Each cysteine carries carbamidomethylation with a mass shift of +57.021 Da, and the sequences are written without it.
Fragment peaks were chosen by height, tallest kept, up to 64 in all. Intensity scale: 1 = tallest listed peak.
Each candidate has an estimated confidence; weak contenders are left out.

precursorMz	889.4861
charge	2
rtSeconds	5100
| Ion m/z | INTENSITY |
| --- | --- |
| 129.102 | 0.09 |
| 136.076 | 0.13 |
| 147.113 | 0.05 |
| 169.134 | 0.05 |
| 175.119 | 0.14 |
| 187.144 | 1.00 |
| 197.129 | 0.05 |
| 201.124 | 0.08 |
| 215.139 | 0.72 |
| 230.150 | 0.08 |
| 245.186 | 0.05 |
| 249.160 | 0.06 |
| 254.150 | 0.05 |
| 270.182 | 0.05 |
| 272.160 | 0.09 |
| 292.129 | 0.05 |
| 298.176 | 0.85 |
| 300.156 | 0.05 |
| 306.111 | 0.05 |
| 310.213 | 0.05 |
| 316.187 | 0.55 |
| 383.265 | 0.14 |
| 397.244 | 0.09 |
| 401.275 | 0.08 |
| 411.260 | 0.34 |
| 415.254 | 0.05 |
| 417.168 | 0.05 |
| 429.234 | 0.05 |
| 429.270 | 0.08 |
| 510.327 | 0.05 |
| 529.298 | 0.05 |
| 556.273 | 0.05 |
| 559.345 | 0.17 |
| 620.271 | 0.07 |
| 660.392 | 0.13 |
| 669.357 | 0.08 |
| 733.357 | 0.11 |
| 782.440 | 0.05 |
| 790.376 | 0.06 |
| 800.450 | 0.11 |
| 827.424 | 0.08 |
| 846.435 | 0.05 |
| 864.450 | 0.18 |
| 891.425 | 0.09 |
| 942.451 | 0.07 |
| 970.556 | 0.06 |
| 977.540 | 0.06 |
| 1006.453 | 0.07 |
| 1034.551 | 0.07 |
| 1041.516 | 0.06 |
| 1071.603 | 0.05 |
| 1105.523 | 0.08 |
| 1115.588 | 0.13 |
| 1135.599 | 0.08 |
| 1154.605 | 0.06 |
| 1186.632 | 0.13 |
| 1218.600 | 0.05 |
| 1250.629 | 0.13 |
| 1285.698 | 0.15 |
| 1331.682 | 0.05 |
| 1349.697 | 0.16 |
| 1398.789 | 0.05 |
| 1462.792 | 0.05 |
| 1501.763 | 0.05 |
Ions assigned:
- y2 +LI, 245.19
- y5 +KAD, 559.35
- y6 +T, 660.39
- y8 +GM(+15.99), 864.45
- y9 +I, 977.54
- y10 +G, 1034.55
- y11 +T, 1135.60
- y12 +D, 1250.63
- y13 +V, 1349.70
- y14 +L, 1462.79
- b2 +TL, 215.14
- b3 +T, 316.19
- b4 +L, 429.27
- y8-CH4SO, 800.45
- y8-H2O, 846.44
- y10-CH4SO, 970.56
- y11-CH4SO, 1071.60
- y12-CH4SO, 1186.63
- y13-CH4SO, 1285.70
- y13-H2O, 1331.68
- y14-CH4SO, 1398.79
- b2-H2O, 197.13
- b3-H2O, 298.18
- b4-H2O, 411.26
- b5-H2O, 510.33
- a2, 187.14
- a4, 401.28
- internal-TK, 230.15
- internal-TGI-H2O, 254.15
- internal-TGI, 272.16
- internal-ADL, 300.16
- internal-GM(+15.99)T, 306.11
- internal-TLVD, 429.23
Likeliest peptide: TLTLVDTGIGM(+15.99)TKADLI (low, 50%); alternatively TLTIVDTGIGM(+15.99)TKADLI (low, 50%)
These differ only by I and L, which have the same mass.
Measured neutral mass: 1776.958 Da

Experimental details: The sample was obtained from Homo sapiens. Experimental condition: clinical group: histologically normal; time: fetal; material: liver; extract: basic reversed-phase peptide fractionation; method: basic reversed-phase fractionation, LTQ Orbitrap Elite; fraction: 15. Peptide fragmentation: HCD.